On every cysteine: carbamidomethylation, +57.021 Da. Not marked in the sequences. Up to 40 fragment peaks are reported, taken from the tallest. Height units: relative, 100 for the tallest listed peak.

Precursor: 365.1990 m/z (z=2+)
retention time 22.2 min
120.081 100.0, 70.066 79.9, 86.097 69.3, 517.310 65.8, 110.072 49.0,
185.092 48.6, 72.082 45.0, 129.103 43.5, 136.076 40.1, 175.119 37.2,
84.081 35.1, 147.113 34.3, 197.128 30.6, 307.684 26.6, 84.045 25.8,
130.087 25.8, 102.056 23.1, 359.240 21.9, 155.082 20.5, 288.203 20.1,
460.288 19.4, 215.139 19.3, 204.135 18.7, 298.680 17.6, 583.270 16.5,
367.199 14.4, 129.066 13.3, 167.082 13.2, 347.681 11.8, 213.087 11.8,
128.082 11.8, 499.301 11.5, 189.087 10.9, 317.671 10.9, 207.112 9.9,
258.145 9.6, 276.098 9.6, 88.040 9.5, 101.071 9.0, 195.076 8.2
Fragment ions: 70.066 (imm. P), 86.097 (imm. L/I), 88.040 (a1), 155.082 (internal PG), 175.119 (y1), 185.092 (a2), 195.076 (b2-H2O), 213.087 (b2), 288.203 (y2), 298.680 (y6-H2O++), 307.684 (y6++), 359.240 (y3), 460.288 (y4), 499.301 (y5-H2O), 517.310 (y5)
Peptide: DPGTAIR [confident]
Formula: C30H52N10O11
Precursor mass error: +2.4 ppm
Cleavages seen: 6 of 6
Organism: Caenorhabditis elegans
Measured neutral mass: 728.383 Da
Order taken from the database: none

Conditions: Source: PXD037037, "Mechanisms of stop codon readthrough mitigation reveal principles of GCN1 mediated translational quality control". Organisms in this study: Caenorhabditis elegans and Homo sapiens. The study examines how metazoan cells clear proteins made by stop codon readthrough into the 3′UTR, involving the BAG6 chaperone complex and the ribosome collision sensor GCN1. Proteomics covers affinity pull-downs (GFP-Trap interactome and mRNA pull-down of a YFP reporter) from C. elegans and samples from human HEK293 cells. The proteins underwent trypsin digestion. Precursors were fragmented using HCD; instrument: Q Exactive HF.